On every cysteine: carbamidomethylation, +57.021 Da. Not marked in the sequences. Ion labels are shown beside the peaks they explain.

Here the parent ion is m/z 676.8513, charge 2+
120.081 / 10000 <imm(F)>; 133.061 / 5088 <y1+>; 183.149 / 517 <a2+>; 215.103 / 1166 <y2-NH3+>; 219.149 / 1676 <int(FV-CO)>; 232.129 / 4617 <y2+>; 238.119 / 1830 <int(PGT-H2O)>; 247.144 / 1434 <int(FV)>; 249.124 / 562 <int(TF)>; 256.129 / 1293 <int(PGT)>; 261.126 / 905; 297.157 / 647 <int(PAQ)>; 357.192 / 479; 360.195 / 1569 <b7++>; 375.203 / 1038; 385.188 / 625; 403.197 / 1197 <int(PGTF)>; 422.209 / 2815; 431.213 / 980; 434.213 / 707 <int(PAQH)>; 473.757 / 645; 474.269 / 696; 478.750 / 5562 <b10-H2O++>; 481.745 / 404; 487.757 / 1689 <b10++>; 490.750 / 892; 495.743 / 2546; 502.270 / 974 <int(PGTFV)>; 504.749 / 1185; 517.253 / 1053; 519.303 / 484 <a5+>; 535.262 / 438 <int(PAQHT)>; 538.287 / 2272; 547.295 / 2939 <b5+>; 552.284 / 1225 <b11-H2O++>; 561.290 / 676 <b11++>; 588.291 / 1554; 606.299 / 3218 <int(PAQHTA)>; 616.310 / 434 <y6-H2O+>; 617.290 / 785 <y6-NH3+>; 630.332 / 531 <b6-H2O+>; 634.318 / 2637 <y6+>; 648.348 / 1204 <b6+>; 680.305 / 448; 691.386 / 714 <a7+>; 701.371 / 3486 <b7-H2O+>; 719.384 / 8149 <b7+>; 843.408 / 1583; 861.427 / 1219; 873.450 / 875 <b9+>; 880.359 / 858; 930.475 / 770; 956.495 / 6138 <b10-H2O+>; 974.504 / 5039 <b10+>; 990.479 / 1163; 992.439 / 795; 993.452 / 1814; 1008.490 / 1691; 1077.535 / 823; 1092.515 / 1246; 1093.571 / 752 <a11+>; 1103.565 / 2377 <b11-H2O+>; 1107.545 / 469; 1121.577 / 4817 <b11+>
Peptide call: IPAQHTAPGTFVN
Reliability: 99%
Elemental formula: C61H93N17O18
Theoretical neutral mass: 1351.6884 Da
Precursor error: -0.3 ppm
Explained intensity: 74%
Bonds covered: 7 of 12
Protein's organism: Sordaria macrospora
Neutral mass: 1351.688 Da
Cleavage: one end was not made by the enzyme

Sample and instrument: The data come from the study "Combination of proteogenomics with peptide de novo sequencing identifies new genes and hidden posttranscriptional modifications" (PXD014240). The sample material stems from Sordaria macrospora. Conditions of this sample: strain: R19027 (wild type); genotype: wild type; genome: PRJNA391581; material: mycelium; time: 7 days; medium: BMM liquid medium; method: trypsin digestion, pH 8. Peptides were produced with trypsin as the protease.